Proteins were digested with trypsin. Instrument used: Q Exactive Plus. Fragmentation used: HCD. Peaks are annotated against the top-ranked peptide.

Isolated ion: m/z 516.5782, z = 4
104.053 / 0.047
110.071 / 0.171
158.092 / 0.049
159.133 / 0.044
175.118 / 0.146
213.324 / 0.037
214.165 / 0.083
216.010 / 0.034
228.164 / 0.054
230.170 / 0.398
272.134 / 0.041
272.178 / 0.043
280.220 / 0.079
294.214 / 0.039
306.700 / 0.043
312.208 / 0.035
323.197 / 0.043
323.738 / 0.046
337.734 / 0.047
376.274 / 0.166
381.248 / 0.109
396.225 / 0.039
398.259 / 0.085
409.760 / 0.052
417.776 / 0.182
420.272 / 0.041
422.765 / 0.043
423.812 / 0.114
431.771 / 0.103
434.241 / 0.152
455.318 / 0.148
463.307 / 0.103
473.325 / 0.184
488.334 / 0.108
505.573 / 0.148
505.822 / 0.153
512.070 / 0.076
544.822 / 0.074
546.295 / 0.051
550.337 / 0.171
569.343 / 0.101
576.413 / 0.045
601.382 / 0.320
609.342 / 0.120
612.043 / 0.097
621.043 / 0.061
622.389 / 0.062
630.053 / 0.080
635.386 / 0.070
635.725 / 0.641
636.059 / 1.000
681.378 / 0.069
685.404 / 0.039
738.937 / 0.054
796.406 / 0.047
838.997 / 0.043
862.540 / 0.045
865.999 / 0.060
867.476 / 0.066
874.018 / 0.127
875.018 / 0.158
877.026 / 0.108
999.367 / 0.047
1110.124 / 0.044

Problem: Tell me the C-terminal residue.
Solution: K (lysine).

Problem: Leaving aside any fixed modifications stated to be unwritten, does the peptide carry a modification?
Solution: Yes, the following: a TMT 6/10/11-plex tag on the N-terminus, a TMT 6/10/11-plex tag on K1, a TMT 6/10/11-plex tag on K9 and a TMT 6/10/11-plex tag on K10.

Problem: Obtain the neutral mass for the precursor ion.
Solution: 2062.284 Da, found by subtracting 1.00728 from the m/z and multiplying the difference by 4.

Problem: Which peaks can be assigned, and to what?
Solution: 376.274 = y1, 423.812 = y3++, 488.334 = y4++, 601.382 = y6++, 738.937 = y9++, 337.734 = b2++, 381.248 = b3++, 862.540 = b4, 431.771 = b4++, 544.822 = b6++, 609.342 = b7++, 422.765 = b4-H2O++, 512.070 = prec-H2O++++, 230.170 = intact tag

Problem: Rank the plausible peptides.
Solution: (tmt)-K(tmt)SSTPEEIK(tmt)K(tmt) 99%

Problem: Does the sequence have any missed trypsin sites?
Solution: Cleavage did not occur after K1 and K9; the total is 2.